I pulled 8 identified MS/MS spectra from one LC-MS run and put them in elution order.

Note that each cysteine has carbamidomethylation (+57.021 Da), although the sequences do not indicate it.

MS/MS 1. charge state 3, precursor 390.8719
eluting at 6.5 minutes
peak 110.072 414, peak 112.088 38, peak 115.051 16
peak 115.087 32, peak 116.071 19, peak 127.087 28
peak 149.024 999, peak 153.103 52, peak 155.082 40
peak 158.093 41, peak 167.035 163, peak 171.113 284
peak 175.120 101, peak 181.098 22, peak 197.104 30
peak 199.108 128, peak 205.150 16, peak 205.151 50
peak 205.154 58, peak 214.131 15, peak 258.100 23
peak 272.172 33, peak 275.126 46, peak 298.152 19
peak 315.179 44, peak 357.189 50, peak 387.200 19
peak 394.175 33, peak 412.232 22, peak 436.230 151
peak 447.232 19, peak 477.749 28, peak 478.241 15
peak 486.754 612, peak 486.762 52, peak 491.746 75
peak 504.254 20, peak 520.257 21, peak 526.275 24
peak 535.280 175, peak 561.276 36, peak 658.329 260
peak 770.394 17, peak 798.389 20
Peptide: TPTGRPGGGGGTR (99%)
Chemical formula: C46H79N19O17; From protein: Serum response factor (SRF, P11831); Neutral mass: 1169.594 Da
What each peak is:
175.120  y1
447.232  y5
504.254  y6
561.276  y7
658.329  y8
436.230  y10(2+)
486.754  y11(2+)
535.280  y12(2+)
357.189  y12(3+)
199.108  b2
158.093  y1-NH3
315.179  y3-H2O
477.749  y11-H2O(2+)
478.241  y11-NH3(2+)
526.275  y12-H2O(2+)
181.098  b2-H2O
171.113  a2
115.051  internal-GG
127.087  internal-PG-CO
155.082  internal-PG
214.131  internal-GR
412.232  internal-PTGR
112.088  immonium R-NH3

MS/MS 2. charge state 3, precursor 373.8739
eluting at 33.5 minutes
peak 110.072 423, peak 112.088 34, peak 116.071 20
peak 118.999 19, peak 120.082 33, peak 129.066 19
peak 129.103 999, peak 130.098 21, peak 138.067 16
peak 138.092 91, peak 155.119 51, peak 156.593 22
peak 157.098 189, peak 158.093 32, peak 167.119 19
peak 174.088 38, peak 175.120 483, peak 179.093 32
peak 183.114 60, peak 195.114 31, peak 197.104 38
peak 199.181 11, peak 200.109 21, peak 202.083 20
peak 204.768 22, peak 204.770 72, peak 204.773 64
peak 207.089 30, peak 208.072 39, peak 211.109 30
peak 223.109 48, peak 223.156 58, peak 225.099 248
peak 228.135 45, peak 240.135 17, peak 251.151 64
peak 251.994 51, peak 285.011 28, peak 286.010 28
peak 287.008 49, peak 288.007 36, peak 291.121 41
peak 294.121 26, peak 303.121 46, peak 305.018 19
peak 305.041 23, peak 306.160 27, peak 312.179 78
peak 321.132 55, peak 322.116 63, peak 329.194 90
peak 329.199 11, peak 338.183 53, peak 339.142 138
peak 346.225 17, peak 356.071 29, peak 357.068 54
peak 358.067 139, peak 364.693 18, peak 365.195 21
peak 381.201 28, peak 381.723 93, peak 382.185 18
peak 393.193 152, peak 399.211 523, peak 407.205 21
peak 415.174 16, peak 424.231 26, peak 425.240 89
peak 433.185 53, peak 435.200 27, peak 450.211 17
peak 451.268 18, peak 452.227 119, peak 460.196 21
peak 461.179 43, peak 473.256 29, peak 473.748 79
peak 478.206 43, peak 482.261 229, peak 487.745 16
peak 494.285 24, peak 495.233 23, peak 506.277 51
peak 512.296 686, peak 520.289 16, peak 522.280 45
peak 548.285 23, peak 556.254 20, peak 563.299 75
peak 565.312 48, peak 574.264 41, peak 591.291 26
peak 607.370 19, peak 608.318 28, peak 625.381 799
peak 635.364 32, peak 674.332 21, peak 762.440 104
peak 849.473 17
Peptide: [+43.0058]-LNSHLLSHR (99%)
Chemical formula: C47H78N18O14; From protein: Zinc finger protein 496 (ZNF496, Q96IT1); Neutral mass: 1118.600 Da
What each peak is:
175.120  y1
312.179  y2
156.593  y2(2+)
399.211  y3
200.109  y3(2+)
512.296  y4
625.381  y5
762.440  y6
381.723  y6(2+)
849.473  y7
425.240  y7(2+)
482.261  y8(2+)
157.098  b1
495.233  b4
608.318  b5
158.093  y1-NH3
381.201  y3-H2O
382.185  y3-NH3
494.285  y4-H2O
607.370  y5-H2O
473.748  y8-NH3(2+)
478.206  b4-NH3
591.291  b5-NH3
129.103  a1
174.088  internal-NS-CO
197.104  internal-SH-CO
202.083  internal-NS
207.089  internal-SH-H2O
223.156  internal-HL-CO
225.099  internal-SH
251.151  internal-HL
321.132  internal-NSH-H2O
338.183  internal-SHL
339.142  internal-NSH
451.268  internal-SHLL
452.227  internal-NSHL
110.072  immonium H
112.088  immonium R-NH3

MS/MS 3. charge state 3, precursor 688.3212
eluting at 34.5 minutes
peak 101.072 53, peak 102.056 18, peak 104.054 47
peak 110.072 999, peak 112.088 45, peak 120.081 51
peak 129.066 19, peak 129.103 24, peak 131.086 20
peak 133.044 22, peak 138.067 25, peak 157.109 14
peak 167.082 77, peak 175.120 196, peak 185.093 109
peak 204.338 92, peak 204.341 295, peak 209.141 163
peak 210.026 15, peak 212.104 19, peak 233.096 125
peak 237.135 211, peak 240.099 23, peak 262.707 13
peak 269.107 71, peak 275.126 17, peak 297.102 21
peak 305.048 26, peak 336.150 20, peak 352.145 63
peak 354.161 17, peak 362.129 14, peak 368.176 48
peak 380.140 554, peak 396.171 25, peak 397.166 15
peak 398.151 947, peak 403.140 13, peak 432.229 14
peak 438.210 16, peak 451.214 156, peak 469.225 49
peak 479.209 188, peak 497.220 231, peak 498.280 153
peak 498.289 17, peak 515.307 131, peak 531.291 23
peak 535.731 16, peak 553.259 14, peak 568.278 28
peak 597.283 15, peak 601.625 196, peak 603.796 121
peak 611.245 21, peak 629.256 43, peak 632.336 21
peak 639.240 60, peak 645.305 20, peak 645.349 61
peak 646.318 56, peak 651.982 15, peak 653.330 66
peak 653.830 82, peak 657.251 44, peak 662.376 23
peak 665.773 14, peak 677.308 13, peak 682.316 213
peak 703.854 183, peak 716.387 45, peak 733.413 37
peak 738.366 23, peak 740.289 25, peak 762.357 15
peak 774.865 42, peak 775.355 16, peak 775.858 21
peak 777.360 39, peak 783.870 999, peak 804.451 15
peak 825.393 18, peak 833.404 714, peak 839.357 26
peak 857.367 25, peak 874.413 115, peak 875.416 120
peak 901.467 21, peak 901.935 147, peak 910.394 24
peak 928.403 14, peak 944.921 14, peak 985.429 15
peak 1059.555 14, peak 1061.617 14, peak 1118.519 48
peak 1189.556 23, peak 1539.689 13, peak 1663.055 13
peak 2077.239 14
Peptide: EMHVCTVAGCNAAFPSRR (99%)
Chemical formula: C84H135N29O26S3; From protein: Zinc finger protein basonuclin-2 (BNC2, Q6ZN30); Neutral mass: 2061.942 Da
What each peak is:
175.120  y1
515.307  y4
662.376  y5
733.413  y6
804.451  y7
568.278  y10(2+)
603.796  y11(2+)
653.330  y12(2+)
703.854  y13(2+)
783.870  y14(2+)
833.404  y15(2+)
901.935  y16(2+)
601.625  y16(3+)
645.305  y17(3+)
398.151  b3
497.220  b4
657.251  b5
857.367  b7
928.403  b8
985.429  b9
665.773  b12(2+)
944.921  b17(2+)
157.109  y1-H2O
498.280  y4-NH3
645.349  y5-NH3
716.387  y6-NH3
901.467  y8-NH3
1118.519  y10-NH3
1189.556  y11-NH3
774.865  y14-H2O(2+)
775.355  y14-NH3(2+)
380.140  b3-H2O
479.209  b4-H2O
639.240  b5-H2O
740.289  b6-H2O
839.357  b7-H2O
910.394  b8-H2O
102.056  a1
233.096  a2
469.225  a4
629.256  a5
682.316  prec-H2O(3+)
101.072  internal-AG-CO
129.066  internal-AG
167.082  internal-PS-H2O
185.093  internal-PS
209.141  internal-HV-CO
237.135  internal-HV
269.107  internal-MH
368.176  internal-MHV
397.166  internal-HVC
403.140  internal-AGCN
104.054  immonium M
110.072  immonium H
112.088  immonium R-NH3
120.081  immonium F
133.044  immonium C(cam)
653.830  y12(2+) 13C
775.858  y14-NH3(2+) 13C

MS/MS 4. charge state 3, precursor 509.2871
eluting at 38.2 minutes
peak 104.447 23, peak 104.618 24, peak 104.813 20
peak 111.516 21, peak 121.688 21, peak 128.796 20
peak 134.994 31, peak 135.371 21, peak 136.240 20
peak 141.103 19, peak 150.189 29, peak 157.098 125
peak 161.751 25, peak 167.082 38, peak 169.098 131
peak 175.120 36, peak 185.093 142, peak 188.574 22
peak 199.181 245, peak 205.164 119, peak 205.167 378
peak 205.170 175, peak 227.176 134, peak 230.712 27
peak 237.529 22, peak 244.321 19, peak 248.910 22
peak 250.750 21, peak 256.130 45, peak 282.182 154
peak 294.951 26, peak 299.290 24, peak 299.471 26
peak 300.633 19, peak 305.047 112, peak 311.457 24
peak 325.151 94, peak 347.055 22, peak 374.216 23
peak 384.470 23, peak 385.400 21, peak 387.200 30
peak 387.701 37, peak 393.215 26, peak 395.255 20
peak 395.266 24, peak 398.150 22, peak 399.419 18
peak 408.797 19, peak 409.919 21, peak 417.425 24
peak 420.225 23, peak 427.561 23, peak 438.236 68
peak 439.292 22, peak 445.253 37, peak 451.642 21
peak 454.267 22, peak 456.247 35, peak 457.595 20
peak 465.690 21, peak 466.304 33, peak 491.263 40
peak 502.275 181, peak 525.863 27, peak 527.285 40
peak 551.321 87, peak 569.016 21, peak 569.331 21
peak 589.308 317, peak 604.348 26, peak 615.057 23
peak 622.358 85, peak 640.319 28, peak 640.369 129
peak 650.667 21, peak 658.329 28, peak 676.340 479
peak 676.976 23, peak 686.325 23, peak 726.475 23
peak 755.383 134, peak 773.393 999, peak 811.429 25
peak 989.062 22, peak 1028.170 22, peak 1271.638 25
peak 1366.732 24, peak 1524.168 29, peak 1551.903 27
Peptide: LLASSPALPSSGAQAR (99%)
Chemical formula: C65H112N20O22; From protein: G2 and S phase-expressed protein 1 (GTSE1, Q9NYZ3); Neutral mass: 1524.839 Da
What each peak is:
175.120  y1
374.216  y3
445.253  y4
502.275  y5
589.308  y6
676.340  y7
773.393  y8
387.200  y8(2+)
227.176  b2
569.331  b6
640.369  b7
658.329  y7-H2O
755.383  y8-H2O
454.267  b5-H2O
551.321  b6-H2O
622.358  b7-H2O
199.181  a2
141.103  internal-PA-CO
157.098  internal-SP-CO
167.082  internal-SP-H2O
169.098  internal-PA
185.093  internal-SP
256.130  internal-SPA
282.182  internal-PAL

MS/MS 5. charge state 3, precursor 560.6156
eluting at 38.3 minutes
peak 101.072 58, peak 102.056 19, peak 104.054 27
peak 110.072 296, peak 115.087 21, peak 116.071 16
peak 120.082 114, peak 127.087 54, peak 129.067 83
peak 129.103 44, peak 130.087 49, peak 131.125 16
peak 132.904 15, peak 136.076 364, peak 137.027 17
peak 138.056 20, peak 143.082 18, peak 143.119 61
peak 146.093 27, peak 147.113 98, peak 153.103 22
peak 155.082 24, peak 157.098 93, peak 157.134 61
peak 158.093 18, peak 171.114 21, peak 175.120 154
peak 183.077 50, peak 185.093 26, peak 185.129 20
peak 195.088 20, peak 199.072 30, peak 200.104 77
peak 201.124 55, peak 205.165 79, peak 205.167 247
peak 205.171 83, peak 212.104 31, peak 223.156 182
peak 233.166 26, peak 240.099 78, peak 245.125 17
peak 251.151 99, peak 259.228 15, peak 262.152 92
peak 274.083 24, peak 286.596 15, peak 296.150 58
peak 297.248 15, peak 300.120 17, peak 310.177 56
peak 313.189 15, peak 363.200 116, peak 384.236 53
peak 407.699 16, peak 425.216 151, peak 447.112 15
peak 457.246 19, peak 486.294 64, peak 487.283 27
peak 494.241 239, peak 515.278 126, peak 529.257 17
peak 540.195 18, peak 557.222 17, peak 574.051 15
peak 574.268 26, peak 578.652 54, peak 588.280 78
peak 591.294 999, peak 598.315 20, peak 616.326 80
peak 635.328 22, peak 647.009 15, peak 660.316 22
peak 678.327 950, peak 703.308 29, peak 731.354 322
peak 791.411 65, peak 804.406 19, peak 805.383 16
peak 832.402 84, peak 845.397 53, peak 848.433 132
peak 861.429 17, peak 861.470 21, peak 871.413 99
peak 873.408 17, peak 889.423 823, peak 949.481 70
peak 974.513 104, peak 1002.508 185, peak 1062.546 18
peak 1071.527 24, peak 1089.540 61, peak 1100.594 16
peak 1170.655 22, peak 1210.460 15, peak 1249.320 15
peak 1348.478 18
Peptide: RINMTDTGISPMSTR (95%)
Chemical formula: C67H118N22O24S2; From protein: Sarcoma antigen 1 (SAGE1, Q9NXZ1); Neutral mass: 1678.825 Da
What each peak is:
175.120  y1
363.200  y3
494.241  y4
591.294  y5
296.150  y5(2+)
678.327  y6
791.411  y7
848.433  y8
949.481  y9
384.236  b3
515.278  b4
616.326  b5
731.354  b6
832.402  b7
889.423  b8
1002.508  b9
1089.540  b10
158.093  y1-NH3
574.268  y5-NH3
660.316  y6-H2O
127.087  b2-NH3(2+)
598.315  b5-H2O
407.699  b7-H2O(2+)
871.413  b8-H2O
1071.527  b10-H2O
487.283  a4
804.406  a7
861.429  a8
974.513  a9
143.119  internal-GI-CO
157.098  internal-SP-CO
171.114  internal-GI
185.093  internal-SP
201.124  internal-IS
104.054  immonium M

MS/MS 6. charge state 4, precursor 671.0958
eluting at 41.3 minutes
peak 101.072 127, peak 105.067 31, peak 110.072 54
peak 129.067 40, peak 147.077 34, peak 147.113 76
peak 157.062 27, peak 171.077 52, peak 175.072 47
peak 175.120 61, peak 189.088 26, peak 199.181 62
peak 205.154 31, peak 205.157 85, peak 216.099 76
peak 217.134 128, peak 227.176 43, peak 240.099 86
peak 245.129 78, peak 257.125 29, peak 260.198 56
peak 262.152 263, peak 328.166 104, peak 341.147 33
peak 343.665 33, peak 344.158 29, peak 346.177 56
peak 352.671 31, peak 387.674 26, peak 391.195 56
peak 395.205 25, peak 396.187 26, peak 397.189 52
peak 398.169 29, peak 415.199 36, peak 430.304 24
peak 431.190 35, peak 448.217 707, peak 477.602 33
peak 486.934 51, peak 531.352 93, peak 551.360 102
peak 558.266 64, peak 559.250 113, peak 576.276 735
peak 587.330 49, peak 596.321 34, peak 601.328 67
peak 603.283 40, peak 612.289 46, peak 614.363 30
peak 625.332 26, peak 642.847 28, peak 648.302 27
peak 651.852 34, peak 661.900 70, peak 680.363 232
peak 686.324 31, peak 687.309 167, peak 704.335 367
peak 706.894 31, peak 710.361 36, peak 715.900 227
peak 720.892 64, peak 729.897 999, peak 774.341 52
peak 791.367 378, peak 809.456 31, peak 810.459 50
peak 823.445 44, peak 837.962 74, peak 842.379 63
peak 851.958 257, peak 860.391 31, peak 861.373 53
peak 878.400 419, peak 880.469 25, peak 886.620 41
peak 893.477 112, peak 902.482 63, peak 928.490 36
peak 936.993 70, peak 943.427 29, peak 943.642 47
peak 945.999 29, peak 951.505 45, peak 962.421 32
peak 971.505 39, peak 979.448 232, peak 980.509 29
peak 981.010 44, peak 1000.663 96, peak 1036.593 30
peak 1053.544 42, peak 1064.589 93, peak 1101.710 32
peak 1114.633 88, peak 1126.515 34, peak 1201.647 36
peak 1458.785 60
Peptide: SSLREHLQIHTGVPFTSSQQGESR (99%)
Chemical formula: C113H181N37O39; From protein: Zinc finger and BTB domain-containing protein 2 (ZBTB2, Q8N680); Neutral mass: 2680.354 Da
What each peak is:
175.120  y1
262.152  y2
391.195  y3
448.217  y4
576.276  y5
704.335  y6
352.671  y6(2+)
791.367  y7
396.187  y7(2+)
878.400  y8
979.448  y9
1126.515  y10
612.289  y11(2+)
175.072  b2
710.361  b6
823.445  b7
951.505  b8
1064.589  b9
1201.647  b10
601.328  b10(2+)
651.852  b11(2+)
680.363  b12(2+)
1458.785  b13
729.897  b13(2+)
486.934  b13(3+)
851.958  b15(2+)
902.482  b16(2+)
945.999  b17(2+)
1053.544  b19(2+)
431.190  y4-NH3
216.099  y4-NH3(2+)
558.266  y5-H2O
559.250  y5-NH3
686.324  y6-H2O
687.309  y6-NH3
343.665  y6-H2O(2+)
344.158  y6-NH3(2+)
774.341  y7-NH3
387.674  y7-NH3(2+)
860.391  y8-H2O
861.373  y8-NH3
962.421  y9-NH3
603.283  y11-H2O(2+)
157.062  b2-H2O
642.847  b11-H2O(2+)
720.892  b13-H2O(2+)
893.477  b16-H2O(2+)
936.993  b17-H2O(2+)
980.509  b18-H2O(2+)
981.010  b18-NH3(2+)
147.077  a2
1036.593  a9
171.077  internal-TS-H2O
189.088  internal-TS
217.134  internal-PF-CO
245.129  internal-PF
257.125  internal-QQ
328.166  internal-PFT-H2O
346.177  internal-PFT
395.205  internal-HTGV
648.302  internal-PFTSSQ
101.072  immonium Q
110.072  immonium H

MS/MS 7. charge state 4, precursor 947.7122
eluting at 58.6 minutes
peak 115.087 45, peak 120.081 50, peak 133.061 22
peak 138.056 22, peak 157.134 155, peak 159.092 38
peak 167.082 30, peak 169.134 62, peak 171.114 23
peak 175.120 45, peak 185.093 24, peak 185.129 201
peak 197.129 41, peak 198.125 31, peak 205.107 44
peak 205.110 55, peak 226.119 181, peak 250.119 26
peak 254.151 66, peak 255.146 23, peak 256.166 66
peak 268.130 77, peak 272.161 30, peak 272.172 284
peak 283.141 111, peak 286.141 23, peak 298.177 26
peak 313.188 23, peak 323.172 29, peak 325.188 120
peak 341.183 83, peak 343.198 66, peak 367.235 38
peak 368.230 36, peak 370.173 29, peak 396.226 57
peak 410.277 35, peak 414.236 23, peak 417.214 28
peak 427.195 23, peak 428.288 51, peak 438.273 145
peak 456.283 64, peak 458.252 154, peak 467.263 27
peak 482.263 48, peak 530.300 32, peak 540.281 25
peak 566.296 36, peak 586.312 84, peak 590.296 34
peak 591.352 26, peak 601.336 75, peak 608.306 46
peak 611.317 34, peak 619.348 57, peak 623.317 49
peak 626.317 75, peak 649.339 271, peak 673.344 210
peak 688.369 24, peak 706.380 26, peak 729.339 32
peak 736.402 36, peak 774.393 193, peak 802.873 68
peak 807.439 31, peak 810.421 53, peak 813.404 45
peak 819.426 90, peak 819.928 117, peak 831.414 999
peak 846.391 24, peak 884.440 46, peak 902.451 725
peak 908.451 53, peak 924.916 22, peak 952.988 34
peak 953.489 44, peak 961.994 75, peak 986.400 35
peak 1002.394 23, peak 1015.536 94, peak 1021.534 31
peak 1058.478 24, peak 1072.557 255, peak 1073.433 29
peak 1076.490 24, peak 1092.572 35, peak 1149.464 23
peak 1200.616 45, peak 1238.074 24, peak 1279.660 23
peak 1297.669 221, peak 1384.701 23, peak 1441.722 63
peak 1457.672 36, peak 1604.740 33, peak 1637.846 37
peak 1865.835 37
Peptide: ALASIYSPDHSSNNFSSSPSTPVGSPQGLAGTSQWPR (99%)
Chemical formula: C164H247N47O57; From protein: Transcription factor E2-alpha (TCF3, P15923); Neutral mass: 3786.820 Da
What each peak is:
175.120  y1
272.172  y2
458.252  y3
586.312  y4
673.344  y5
774.393  y6
831.414  y7
902.451  y8
1015.536  y9
1072.557  y10
1200.616  y11
1297.669  y12
649.339  y12(2+)
1384.701  y13
1441.722  y14
1637.846  y16
819.426  y16(2+)
961.994  y19(2+)
185.129  b2
256.166  b3
343.198  b4
456.283  b5
619.348  b6
706.380  b7
1457.672  b14
729.339  b14(2+)
1604.740  b15
802.873  b15(2+)
846.391  b16(2+)
1865.835  b18
255.146  y2-NH3
813.404  y7-H2O
884.440  y8-H2O
1279.660  y12-H2O
810.421  y16-H2O(2+)
952.988  y19-H2O(2+)
325.188  b4-H2O
438.273  b5-H2O
601.336  b6-H2O
688.369  b7-H2O
924.916  b18-NH3(2+)
157.134  a2
428.288  a5
591.352  a6
167.082  internal-SP-H2O
169.134  internal-PV-CO
171.114  internal-GL
185.093  internal-SP
197.129  internal-PV
198.125  internal-PQ-CO
226.119  internal-PQ
254.151  internal-PVG
268.130  internal-PST-H2O
272.161  internal-LAS
283.141  internal-PQG
286.141  internal-PST
298.177  internal-TPV
341.183  internal-PVGS
370.173  internal-GSPQ
396.226  internal-PQGL
467.263  internal-PQGLA
482.263  internal-PSTPV
566.296  internal-PVGSPQ
120.081  immonium F
159.092  immonium W
819.928  y16(2+) 13C
953.489  y19-H2O(2+) 13C

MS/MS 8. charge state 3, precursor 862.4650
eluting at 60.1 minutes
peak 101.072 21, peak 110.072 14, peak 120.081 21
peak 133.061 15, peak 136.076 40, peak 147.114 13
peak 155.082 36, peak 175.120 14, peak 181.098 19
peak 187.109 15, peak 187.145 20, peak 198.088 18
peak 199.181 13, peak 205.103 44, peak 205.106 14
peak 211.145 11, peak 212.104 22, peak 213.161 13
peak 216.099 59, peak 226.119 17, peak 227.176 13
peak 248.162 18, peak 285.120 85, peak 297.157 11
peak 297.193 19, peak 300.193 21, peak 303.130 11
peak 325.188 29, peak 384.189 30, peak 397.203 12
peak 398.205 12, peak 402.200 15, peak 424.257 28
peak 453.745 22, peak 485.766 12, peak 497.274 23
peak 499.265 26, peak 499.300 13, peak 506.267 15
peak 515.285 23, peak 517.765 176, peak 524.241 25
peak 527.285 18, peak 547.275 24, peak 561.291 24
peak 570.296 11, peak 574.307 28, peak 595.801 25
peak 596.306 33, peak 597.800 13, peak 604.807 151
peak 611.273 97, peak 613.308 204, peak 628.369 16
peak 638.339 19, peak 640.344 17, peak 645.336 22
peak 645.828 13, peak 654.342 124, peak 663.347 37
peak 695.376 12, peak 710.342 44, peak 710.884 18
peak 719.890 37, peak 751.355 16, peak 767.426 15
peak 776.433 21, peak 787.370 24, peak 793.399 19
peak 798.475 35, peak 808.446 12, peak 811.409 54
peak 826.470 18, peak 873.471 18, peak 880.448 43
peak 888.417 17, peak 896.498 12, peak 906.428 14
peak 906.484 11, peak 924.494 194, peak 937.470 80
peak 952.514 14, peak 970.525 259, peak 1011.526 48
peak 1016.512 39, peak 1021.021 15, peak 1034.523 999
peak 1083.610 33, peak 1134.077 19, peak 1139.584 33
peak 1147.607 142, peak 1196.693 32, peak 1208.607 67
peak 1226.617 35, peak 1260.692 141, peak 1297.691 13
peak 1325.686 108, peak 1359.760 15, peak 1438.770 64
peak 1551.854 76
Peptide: NDRLNPTLSQSVILPGGLVSM[+15.9949]ETK (99%)
Chemical formula: C110H189N31O38S; From protein: Transcription factor 20 (TCF20, Q9UGU0); Neutral mass: 2584.373 Da
What each peak is:
147.114  y1
248.162  y2
524.241  y4
611.273  y5
710.342  y6
880.448  y8
937.470  y9
1034.523  y10
517.765  y10(2+)
1147.607  y11
574.307  y11(2+)
1260.692  y12
1359.760  y13
499.265  b4
613.308  b5
811.409  b7
924.494  b8
1011.526  b9
506.267  b9(2+)
1139.584  b10
570.296  b10(2+)
1226.617  b11
1325.686  b12
663.347  b12(2+)
1438.770  b13
719.890  b13(2+)
1551.854  b14
776.433  b14(2+)
547.275  y5-CH4SO
970.525  y10-CH4SO
1016.512  y10-H2O
485.766  y10-CH4SO(2+)
1083.610  y11-CH4SO
1196.693  y12-CH4SO
793.399  b7-H2O
397.203  b7-H2O(2+)
906.484  b8-H2O
453.745  b8-H2O(2+)
561.291  b10-H2O(2+)
1208.607  b11-H2O
604.807  b11-H2O(2+)
654.342  b12-H2O(2+)
710.884  b13-H2O(2+)
767.426  b14-H2O(2+)
873.471  b17-NH3(2+)
896.498  a8
1297.691  a12
155.082  internal-PG
187.109  internal-SV
198.088  internal-SQ-H2O
199.181  internal-IL-CO
211.145  internal-LP
212.104  internal-NP
213.161  internal-VI
216.099  internal-SQ
227.176  internal-IL
285.120  internal-SQS-H2O
300.193  internal-SVI
303.130  internal-SQS
325.188  internal-LNP
402.200  internal-SQSV
424.257  internal-PGGLV
527.285  internal-PTLSQ
101.072  immonium Q

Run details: Sampled organism(s): Homo sapiens. Experimental condition: strain: U2OS; material: cells; method: Q Exactive HF; fraction: F3. The sample was digested using trypsin. The data were collected using HCD fragmentation.